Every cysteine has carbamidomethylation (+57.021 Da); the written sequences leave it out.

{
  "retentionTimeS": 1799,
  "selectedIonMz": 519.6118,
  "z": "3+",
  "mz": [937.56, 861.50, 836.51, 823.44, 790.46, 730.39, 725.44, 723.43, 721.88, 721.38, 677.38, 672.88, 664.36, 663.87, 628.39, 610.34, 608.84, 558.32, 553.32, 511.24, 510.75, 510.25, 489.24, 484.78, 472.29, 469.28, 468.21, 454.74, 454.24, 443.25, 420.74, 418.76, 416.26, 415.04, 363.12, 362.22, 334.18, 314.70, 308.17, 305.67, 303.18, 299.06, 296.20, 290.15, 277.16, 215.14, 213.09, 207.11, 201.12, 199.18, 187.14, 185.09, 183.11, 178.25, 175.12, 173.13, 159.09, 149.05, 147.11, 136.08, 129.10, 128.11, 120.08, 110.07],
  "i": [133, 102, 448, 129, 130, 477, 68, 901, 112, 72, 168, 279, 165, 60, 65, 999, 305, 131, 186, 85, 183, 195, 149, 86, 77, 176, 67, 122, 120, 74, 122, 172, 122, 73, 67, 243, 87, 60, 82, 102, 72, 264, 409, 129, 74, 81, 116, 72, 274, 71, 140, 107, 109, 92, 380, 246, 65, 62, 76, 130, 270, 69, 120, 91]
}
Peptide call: PDQTFKPDRPISR
Match confidence: 0.99
Modified residues: none
Calculated mass: 1555.8107 Da
Error: +1.8 ppm
Peptide ends: one end was not made by the enzyme
Fragment assignments:
y1 +R: 175.12
y4 +PIS: 472.29
y5 +R: 628.39
y5^2: 314.70
y7^2 +PD: 420.74
y8^2 +K: 484.78
y9^2 +F: 558.32
y10^2 +T: 608.84
y11^2 +Q: 672.88
y12^2 +D: 730.39
b2 +PD: 213.09
y7-NH3: 823.44
y11-H2O^2: 663.87
y11-NH3^2: 664.36
y12-H2O^2: 721.38
y12-NH3^2: 721.88
a2: 185.09
immonium F: 120.08

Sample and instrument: The biological source of the sample is Moorella thermoacetica ATCC 39073. Recorded for this sample: strain: ATCC 39073. enzyme=trypsin. For these measurements the instrument was Orbitrap Fusion Lumos and fragmentation was done by HCD.